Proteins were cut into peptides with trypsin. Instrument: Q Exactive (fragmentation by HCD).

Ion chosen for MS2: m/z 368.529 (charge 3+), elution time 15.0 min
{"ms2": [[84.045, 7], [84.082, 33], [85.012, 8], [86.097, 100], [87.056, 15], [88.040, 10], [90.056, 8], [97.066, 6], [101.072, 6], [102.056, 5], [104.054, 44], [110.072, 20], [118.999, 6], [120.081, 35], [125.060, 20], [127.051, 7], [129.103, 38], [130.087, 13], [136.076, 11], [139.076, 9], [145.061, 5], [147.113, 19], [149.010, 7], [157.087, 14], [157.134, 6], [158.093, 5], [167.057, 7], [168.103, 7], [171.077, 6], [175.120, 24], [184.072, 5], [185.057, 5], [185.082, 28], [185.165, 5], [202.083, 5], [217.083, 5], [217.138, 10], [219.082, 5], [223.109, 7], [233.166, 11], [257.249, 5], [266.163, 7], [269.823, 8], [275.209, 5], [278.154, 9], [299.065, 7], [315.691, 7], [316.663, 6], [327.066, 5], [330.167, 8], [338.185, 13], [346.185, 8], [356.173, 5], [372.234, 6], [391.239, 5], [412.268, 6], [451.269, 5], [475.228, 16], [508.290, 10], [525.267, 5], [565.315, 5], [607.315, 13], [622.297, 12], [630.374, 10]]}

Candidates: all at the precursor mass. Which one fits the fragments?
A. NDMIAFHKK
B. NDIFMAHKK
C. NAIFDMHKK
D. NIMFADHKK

Choice A (NDMIAFHKK).

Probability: 0.99
Marked peaks: 86.097 -> imm L/I | 104.054 -> imm M | 129.103 -> y1-H2O | 120.081 -> imm F | 84.082 -> imm K-NH3 | 110.072 -> imm H | 147.113 -> y1 | 87.056 -> a1 | 130.087 -> y1-NH3 | 630.374 -> y5 | 88.040 -> imm D | 315.691 -> y5++ | 412.268 -> y3 | 372.234 -> y6++ | 356.173 -> int. AFH | 202.083 -> a2 | 275.209 -> y2